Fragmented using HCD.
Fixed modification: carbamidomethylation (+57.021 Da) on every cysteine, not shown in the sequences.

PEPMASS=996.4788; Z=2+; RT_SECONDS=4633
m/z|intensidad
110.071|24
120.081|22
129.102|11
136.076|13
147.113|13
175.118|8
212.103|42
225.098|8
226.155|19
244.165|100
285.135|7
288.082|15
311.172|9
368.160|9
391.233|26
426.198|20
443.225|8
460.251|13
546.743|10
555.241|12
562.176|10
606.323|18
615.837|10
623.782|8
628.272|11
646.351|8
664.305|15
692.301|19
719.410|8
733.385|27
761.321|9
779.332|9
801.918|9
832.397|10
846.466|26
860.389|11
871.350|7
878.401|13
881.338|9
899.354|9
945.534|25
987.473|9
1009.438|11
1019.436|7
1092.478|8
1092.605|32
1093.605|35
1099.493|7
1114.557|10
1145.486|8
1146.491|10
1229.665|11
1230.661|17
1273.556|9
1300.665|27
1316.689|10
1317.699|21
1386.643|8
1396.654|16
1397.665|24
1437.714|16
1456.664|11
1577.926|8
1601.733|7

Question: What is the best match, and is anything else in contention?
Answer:
1. PNVDEHSVMTYLSQFPK (prob. 0.99)

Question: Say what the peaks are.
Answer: y2 = 244.165; b2 = 212.103; y11 = 1300.665; y3 = 391.233; imm(H) = 110.071; imm(F) = 120.081; b4 = 426.198; b6 = 692.301; y2-H2O = 226.155; y5 = 606.323; y12 = 1437.714; a6 = 664.305; b8 = 878.401; imm(Y) = 136.076; y1 = 147.113; b5 = 555.241; b8-H2O = 860.389; b11-H2O^2+ = 628.272; b9 = 1009.438; y1-H2O = 129.102; y14-H2O^2+ = 832.397; y9 = 1114.557; b10-H2O^2+ = 546.743; b7 = 779.332; b3 = 311.172; b7-H2O = 761.321; precursor-H2O^2+ = 987.473; b11 = 1273.556; int. HS = 225.098; b10-H2O = 1092.478; b12 = 1386.643; y6 = 719.410; b14 = 1601.733